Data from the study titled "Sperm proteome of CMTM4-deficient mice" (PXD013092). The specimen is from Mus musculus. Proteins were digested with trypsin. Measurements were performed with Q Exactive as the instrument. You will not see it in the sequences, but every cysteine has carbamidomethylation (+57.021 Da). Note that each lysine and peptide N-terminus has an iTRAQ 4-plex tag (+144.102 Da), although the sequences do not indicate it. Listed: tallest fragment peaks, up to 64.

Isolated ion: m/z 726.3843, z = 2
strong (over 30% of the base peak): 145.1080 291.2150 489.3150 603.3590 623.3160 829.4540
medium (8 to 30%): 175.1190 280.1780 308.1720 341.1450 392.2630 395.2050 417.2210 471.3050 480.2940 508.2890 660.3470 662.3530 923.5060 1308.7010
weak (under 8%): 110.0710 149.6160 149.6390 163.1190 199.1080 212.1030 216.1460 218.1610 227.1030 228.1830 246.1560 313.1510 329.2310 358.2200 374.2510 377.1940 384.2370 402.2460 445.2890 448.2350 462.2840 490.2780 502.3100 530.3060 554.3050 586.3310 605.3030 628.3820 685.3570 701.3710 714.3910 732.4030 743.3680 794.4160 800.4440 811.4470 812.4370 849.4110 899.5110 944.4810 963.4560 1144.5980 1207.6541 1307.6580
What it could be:
#1 YSLDPENPTK (almost certain, 99%)
Mods: only the fixed ones; Formula: C59[13C]6H102N14[15N]2O21; Precursor error: -0.5 ppm; Explained intensity: 73%; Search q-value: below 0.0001; Protein's organism: Mus musculus; Order not shown by the fragments: none
Assignments: 145.1080 -> cleaved tag, 199.1080 -> int PT, 212.1030 -> int NP, 227.1030 -> int PE, 280.1780 -> a1, 291.2150 -> y1, 308.1720 -> b1, 313.1510 -> int NPT, 341.1450 -> int PEN, 374.2510 -> y2-18, 377.1940 -> b2-18, 392.2630 -> y2, 395.2050 -> b2, 471.3050 -> y3-18, 480.2940 -> a3, 489.3150 -> y3, 490.2780 -> b3-18, 508.2890 -> b3, 586.3310 -> y4-17, 603.3590 -> y4, 605.3030 -> b4-18, 623.3160 -> b4, 714.3910 -> y5-18, 732.4030 -> y5, 811.4470 -> y6-18, 829.4540 -> y6, 849.4110 -> b6, 944.4810 -> y7, 963.4560 -> b7, 1144.5980 -> y9